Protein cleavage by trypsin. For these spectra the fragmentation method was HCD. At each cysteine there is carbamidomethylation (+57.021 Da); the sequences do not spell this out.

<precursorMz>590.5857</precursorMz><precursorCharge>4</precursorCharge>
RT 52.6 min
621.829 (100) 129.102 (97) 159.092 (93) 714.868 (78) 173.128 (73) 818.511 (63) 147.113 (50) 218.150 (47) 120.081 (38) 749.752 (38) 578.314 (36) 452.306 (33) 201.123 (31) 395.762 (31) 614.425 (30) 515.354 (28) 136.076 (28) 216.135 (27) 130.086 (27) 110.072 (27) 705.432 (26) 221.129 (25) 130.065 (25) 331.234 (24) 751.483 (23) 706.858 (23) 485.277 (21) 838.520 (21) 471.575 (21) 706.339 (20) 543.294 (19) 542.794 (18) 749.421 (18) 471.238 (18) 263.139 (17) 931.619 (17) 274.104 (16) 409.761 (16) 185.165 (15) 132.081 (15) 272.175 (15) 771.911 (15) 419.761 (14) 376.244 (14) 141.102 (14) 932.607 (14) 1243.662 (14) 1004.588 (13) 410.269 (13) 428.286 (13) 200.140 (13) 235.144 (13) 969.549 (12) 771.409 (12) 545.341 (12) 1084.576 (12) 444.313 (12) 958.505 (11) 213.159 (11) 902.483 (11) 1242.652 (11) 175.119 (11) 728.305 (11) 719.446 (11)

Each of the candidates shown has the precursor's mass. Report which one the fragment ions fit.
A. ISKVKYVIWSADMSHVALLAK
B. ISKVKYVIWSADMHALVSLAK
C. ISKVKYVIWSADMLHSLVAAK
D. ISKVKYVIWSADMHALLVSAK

A
The b and y ions that match come to 27 for A, 21 for B, 20 for C and 20 for D.

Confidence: confident, 99%
Peaks accounted for: 110.072 [imm H]; 129.102 [y1-H2O]; 130.086 [y1-NH3]; 136.076 [imm Y]; 147.113 [y1]; 159.092 [imm W]; 173.128 [a2]; 185.165 [int. VI-CO]; 200.140 [y2-H2O]; 201.123 [b2]; 213.159 [int. VI]; 216.135 [int. SK]; 218.150 [y2]; 235.144 [int. YV-CO]; 263.139 [int. YV]; 274.104 [int. SAD]; 331.234 [y3]; 376.244 [y7++]; 409.761 [b7++]; 419.761 [y8++]; 428.286 [b4]; 444.313 [y4]; 485.277 [y9++]; 515.354 [y5]; 542.794 [y10++]; 543.294 [y10++ iso1]; 578.314 [y11++]; 614.425 [y6]; 621.829 [y12++]; 714.868 [y13++]; 719.446 [b6]; 749.421 [y20+++]; 749.752 [y20+++ iso1]; 751.483 [y7]; 771.409 [y14++]; 771.911 [y14++ iso1]; 818.511 [b7]; 838.520 [y8]; 902.483 [y16++]; 958.505 [b17++]; 969.549 [y9]; 1084.576 [y10]; 1242.652 [y12]; 1243.662 [y12 iso1]